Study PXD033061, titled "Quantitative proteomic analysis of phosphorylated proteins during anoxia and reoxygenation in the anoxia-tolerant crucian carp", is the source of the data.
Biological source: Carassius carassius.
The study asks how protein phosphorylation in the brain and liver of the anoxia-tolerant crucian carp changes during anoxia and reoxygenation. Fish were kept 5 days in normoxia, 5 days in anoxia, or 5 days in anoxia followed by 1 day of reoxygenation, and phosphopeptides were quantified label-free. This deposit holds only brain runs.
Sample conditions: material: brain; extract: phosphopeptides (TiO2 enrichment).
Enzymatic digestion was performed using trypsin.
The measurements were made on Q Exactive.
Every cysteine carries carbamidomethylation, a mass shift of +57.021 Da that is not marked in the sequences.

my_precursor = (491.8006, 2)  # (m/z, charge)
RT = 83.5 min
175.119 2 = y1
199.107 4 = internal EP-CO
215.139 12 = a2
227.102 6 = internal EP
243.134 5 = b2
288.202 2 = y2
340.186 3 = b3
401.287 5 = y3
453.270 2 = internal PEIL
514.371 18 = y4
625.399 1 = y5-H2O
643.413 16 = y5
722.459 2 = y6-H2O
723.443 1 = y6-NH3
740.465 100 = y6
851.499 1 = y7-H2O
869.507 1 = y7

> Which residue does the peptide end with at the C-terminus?
Arginine, written R.

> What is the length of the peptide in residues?
The peptide has 8 residues.

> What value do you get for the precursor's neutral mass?
981.587 Da, i.e. (m/z − 1.00728) × 2.

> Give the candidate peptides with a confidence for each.
LEPEILLR
Posterior probability: 0.99

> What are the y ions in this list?
y1, y2, y3, y4, y5, y6 and y7.

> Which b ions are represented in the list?
b2 and b3.